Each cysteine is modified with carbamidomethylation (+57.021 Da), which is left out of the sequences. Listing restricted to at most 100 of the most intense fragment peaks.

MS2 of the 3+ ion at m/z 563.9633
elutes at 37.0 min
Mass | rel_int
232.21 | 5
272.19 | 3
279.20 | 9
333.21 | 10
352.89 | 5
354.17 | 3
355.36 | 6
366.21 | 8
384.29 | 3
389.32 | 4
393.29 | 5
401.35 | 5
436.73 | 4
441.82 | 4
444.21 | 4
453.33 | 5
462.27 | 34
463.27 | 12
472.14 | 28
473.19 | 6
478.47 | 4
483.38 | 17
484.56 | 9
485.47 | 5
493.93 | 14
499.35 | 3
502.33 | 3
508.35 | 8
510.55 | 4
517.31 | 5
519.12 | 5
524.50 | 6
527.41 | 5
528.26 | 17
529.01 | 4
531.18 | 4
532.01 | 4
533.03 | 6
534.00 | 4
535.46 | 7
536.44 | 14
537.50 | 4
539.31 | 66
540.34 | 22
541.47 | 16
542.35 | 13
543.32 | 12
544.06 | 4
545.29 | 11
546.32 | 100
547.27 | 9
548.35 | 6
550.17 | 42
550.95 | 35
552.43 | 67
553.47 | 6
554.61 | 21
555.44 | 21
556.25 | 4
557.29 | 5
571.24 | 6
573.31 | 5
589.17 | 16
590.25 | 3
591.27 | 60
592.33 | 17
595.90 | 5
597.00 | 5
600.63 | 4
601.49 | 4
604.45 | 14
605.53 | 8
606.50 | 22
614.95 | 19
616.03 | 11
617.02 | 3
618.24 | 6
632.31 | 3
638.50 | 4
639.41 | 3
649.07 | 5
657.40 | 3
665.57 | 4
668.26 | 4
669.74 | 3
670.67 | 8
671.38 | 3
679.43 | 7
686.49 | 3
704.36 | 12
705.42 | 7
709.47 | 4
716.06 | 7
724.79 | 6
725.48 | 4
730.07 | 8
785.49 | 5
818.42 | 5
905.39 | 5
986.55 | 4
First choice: KILGASSQSNLEETGR 0.99
Modifications: none
Molecular formula: C69H120N22O27
Calculated monoisotopic mass: 1688.8693 Da
Backbone bonds with an ion: 10 of 15
Neutral mass: 1688.868 Da
Cleavage: one end was not made by the enzyme
Fragment assignments: 232.21 y2+; 333.21 y3+; 355.36 b3+; 462.27 y4+; 463.27 y4+ isotope; 483.38 b5+; 493.93 b10++; 550.17 b11++; 552.43 b6-H2O+ or y10-NH3++; 591.27 y5+; 592.33 y5+ isotope; 604.45 y11++; 614.95 b12++; 657.40 b7+; 704.36 y6+; 705.42 y6+ isotope; 785.49 b8+; 818.42 y7+; 905.39 y8+; 986.55 b10+

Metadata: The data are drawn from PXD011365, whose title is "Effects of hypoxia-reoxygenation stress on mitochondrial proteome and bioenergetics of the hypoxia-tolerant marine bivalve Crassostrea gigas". Derived from Magallana gigas. Enzyme used for proteolysis: trypsin. Ion dissociation was performed by CID. Fragment tolerance: 0.5 m/z.